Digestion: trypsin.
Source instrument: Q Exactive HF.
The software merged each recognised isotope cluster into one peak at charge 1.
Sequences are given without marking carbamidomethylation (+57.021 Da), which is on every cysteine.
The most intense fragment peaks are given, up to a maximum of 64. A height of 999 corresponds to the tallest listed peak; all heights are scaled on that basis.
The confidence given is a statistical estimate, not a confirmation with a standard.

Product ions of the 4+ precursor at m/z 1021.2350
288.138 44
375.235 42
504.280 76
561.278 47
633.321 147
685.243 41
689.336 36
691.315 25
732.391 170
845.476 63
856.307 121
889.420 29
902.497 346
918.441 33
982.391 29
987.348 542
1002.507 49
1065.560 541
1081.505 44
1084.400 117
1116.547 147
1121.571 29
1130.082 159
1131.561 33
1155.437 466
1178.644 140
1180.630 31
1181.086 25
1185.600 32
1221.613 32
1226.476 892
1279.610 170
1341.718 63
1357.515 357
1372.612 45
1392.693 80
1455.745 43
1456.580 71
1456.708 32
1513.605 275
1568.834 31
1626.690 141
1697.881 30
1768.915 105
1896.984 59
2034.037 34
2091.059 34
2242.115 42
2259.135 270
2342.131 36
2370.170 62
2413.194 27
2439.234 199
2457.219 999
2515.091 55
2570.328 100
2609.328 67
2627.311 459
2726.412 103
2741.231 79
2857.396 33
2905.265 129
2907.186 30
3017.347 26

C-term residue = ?
Arginine, i.e. R.

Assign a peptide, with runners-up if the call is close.
[+42.0106]-MNGMHAGNMPAAMVGLPTPAGHQAELNYIYGLVEELSR - fairly high, 90%

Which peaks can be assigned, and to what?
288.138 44 internal MVG
375.235 42 y3
504.280 76 y4
561.278 47 internal PTPAGH
633.321 147 y5
685.243 41 ?
689.336 36 ?
691.315 25 ?
732.391 170 y6
845.476 63 y7
856.307 121 ?
889.420 29 ?
902.497 346 y8
918.441 33 ?
982.391 29 ?
987.348 542 ?
1002.507 49 ?
1065.560 541 y9
1081.505 44 ?
1084.400 117 ?
1116.547 147 ?
1121.571 29 y20-NH3++
1130.082 159 y20++
1131.561 33 ?
1155.437 466 ?
1178.644 140 y10
1180.630 31 ?
1181.086 25 ?
1185.600 32 ?
1221.613 32 ?
1226.476 892 ?
1279.610 170 ?
1341.718 63 y11
1357.515 357 ?
1372.612 45 ?
1392.693 80 ?
1455.745 43 y12
1456.580 71 ?
1456.708 32 ?
1513.605 275 ?
1568.834 31 y13
1626.690 141 ?
1697.881 30 y14
1768.915 105 y15
1896.984 59 y16
2034.037 34 y17
2091.059 34 y18
2242.115 42 y20-NH3
2259.135 270 y20
2342.131 36 ?
2370.170 62 ?
2413.194 27 ?
2439.234 199 y22-H2O
2457.219 999 y22
2515.091 55 ?
2570.328 100 y23
2609.328 67 y24-H2O
2627.311 459 ?
2726.412 103 y25
2741.231 79 b27
2857.396 33 ?
2905.265 129 ?
2907.186 30 ?
3017.347 26 ?

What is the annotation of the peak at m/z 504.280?
The ion y4 gives the peak at m/z 504.280; it corresponds to the last 4 residues (ELSR), charge 1+.

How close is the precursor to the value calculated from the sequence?
Theory gives m/z 1021.2402; the error is then -5.1 ppm.